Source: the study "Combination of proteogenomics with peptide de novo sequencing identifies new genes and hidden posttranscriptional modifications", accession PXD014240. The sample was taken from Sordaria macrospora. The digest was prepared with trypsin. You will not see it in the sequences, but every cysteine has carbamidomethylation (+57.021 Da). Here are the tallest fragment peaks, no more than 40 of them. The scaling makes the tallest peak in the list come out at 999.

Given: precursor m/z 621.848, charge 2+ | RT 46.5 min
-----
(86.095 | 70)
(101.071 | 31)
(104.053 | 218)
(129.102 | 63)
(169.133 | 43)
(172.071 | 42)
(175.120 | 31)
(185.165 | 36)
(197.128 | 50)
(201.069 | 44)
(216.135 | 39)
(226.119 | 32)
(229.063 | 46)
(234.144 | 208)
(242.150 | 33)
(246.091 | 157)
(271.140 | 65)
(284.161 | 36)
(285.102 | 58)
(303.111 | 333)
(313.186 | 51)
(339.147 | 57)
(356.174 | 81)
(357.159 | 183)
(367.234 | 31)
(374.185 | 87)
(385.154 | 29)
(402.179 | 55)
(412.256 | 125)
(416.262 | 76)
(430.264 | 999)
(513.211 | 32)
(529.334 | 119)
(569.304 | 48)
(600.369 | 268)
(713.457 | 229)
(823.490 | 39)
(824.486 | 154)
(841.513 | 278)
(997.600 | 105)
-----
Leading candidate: MNGVQIAVPVSK
Match confidence: 99%
Modifications: none | Elemental formula: C54H95N15O16S | Intensity explained: 87% | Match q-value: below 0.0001 | Species: Sordaria macrospora | Stretches of unproven order: M1-N2, P9-V10, S11-K12
Assignments:
* 86.095 = Imm-L/I
* 101.071 = Imm-Q
* 104.053 = Imm-M
* 129.102 = y1-H2O
* 169.133 = internal VP-CO
* 172.071 = internal NG
* 197.128 = internal VP
* 216.135 = y2-H2O
* 229.063 = b2-NH3
* 234.144 = y2
* 242.150 = internal QI
* 246.091 = b2
* 271.140 = internal NGV
* 284.161 = internal PVS
* 285.102 = b3-H2O
* 303.111 = b3
* 313.186 = internal QIA
* 367.234 = internal AVPV
* 374.185 = a4
* 385.154 = b4-NH3
* 402.179 = b4
* 412.256 = y4-H2O
* 430.264 = y4
* 513.211 = b5-NH3
* 529.334 = y5
* 600.369 = y6
* 713.457 = y7
* 824.486 = y8-NH3
* 841.513 = y8
* 997.600 = y10